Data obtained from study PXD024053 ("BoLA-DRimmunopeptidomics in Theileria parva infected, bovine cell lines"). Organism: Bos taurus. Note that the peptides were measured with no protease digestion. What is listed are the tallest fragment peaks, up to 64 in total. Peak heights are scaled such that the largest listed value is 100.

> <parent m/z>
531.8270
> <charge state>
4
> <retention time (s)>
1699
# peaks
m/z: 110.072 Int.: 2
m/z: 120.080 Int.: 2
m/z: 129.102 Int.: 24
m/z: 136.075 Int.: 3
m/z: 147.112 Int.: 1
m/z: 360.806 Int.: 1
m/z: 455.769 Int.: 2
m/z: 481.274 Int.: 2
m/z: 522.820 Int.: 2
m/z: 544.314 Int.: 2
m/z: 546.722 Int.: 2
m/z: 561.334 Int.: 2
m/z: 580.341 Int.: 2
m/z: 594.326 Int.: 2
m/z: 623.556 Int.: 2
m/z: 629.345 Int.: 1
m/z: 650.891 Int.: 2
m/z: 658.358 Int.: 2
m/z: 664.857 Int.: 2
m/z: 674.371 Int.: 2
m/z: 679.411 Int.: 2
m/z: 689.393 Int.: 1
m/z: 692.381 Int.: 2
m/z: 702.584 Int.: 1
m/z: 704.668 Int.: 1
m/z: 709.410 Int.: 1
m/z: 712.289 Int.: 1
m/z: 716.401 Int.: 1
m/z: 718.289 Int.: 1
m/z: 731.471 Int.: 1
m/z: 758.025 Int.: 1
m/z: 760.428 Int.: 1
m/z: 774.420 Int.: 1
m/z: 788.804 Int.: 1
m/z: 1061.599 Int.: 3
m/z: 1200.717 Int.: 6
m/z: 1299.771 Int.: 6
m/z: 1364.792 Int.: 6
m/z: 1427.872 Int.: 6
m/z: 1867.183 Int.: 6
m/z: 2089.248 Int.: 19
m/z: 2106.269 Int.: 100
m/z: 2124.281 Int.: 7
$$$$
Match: EQKIVVKVLKAQAQSQKAK (99%)
Modified residues: none | Elemental formula: C94H170N28O27 | Calculated mass: 2123.2790 Da | Bonds covered: 9 of 18 | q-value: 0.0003 | Source protein: Large ribosomal subunit protein eL34 (RPL34, F1ML72) | Residues: 99-117 | Organism: Bos taurus | Precursor neutral mass: 2123.279 Da | Order not fixed by the main ion series: E1-Q2, K3-V6, K10-Q12, S15-A18
Interpreted peaks: 129.102 = y1-18 | 2124.281 = precursor | 1867.183 = y17 | 1427.872 = y13 | 1299.771 = y12 | 1200.717 = y11 | 544.314 = y10^2 | 561.334 = y5 | 679.411 = b6-18 | 481.274 = b4-18 | 580.341 = b5-18 | 689.393 = y6 | 147.112 = y1 | 760.428 = y7